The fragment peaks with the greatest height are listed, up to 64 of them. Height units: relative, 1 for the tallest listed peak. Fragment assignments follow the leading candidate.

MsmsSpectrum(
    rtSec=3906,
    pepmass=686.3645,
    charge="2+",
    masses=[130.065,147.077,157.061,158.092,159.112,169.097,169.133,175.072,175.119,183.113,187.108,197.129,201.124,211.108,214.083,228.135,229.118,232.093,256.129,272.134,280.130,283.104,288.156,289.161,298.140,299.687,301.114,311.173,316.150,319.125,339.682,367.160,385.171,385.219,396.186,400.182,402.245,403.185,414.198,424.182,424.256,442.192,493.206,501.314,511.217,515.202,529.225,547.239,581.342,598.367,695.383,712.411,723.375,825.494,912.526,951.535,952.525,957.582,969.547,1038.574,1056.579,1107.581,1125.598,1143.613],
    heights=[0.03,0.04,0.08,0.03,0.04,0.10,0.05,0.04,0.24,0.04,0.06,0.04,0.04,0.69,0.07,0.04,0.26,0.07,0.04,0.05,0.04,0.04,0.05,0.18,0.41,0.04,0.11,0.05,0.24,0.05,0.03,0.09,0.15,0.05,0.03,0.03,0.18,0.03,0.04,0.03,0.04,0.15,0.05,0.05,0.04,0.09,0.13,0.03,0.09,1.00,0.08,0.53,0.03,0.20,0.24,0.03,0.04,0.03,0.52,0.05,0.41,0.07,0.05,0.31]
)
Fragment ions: 175.12: y_1+ +R, 289.16: y_2+ +N, 402.25: y_3+ +L, 501.31: y_4+ +V, 598.37: y_5+ +P, 712.41: y_6+ +N, 825.49: y_7+ +L, 912.53: y_8+ +S, 969.55: y_9+ +G, 1056.58: y_10+ +S, 1143.61: y_11+ +S, 229.12: b_2+ +[Acetyl]-SV, 316.15: b_3+ +S, 403.19: b_4+ +S, 547.24: b_6+ +GS, 158.09: y_1-NH3+, 272.13: y_2-NH3+, 385.22: y_3-NH3+, 581.34: y_5-NH3+, 695.38: y_6-NH3+, 951.54: y_9-H2O+, 952.53: y_9-NH3+, 1038.57: y_10-H2O+, 1125.60: y_11-H2O+, 211.11: b_2-H2O+, 298.14: b_3-H2O+, 385.17: b_4-H2O+, 442.19: b_5-H2O+, 529.23: b_6-H2O+, 201.12: a_2+, 288.16: a_3+, 147.08: SS-CO internal, 157.06: SS-H2O internal, 159.11: VS-CO internal, 169.10: VS-H2O internal, 169.13: PV-CO internal, 175.07: SS internal, 187.11: VS internal, 197.13: PV internal, 214.08: SSG-H2O internal, 228.14: LN internal, 232.09: SSG internal, 311.17: NPV internal, 319.13: SSGS internal, 424.26: LNPV internal
Proposed sequence: [Acetyl]-SVSSGSLNPVLNR
Certainty: 0.99
Lower-ranked matches: none
Mods: acetylation on the N-terminus
Formula: C57H98N18O21
Calculated mass: 1370.7154 Da
Share of listed intensity explained: 89%
Bonds covered: 11 of 12
Source protein: Glutamine synthetase (PTSG_10396, F2UR67)
Species: Salpingoeca rosetta
Measured neutral mass: 1370.714 Da
Stretches of unproven order: S1-V2

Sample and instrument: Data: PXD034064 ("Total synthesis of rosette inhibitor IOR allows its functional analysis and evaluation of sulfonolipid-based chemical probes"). The study examines the function and protein binding partners of the bacterial sulfonolipid IOR-1A, an inhibitor of rosette formation in the choanoflagellate Salpingoeca rosetta. Synthetic photoaffinity IOR probes were applied to live cells or lysates of S. rosetta and of the bacteria Algoriphagus machipongonensis and Echinicola pacifica. After UV crosslinking, probe-bound proteins were enriched and identified by chemical proteomics. Proteins were proteolysed with trypsin.